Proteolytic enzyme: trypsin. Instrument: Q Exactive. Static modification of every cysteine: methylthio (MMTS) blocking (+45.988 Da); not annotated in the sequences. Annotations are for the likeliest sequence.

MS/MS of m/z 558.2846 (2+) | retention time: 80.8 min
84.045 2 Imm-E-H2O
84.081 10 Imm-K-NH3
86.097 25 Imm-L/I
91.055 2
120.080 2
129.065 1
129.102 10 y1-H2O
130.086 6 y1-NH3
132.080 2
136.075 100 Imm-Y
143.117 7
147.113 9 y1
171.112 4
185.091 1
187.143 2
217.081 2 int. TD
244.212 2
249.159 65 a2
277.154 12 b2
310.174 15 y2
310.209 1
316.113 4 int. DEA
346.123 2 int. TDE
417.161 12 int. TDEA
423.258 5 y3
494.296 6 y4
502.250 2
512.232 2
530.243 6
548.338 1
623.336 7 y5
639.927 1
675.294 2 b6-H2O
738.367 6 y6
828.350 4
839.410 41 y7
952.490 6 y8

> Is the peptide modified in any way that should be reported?
No, none.

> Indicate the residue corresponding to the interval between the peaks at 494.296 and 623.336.
The separation is 129.040, consistent with glutamate (E) at residue mass 129.043.

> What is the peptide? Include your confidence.
YLTDEALYK
Estimated confidence: almost certain, 99%
Alternatives: none

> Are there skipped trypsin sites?
Zero missed sites.

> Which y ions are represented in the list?
y1, y2, y3, y4, y5, y6, y7 and y8.

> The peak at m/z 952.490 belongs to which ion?
m/z 952.490 is y8: the last 8 residues (LTDEALYK), charge 1+.

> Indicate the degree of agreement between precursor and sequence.
Taking 558.2846 as the calculated m/z, the error equals 0.0 ppm.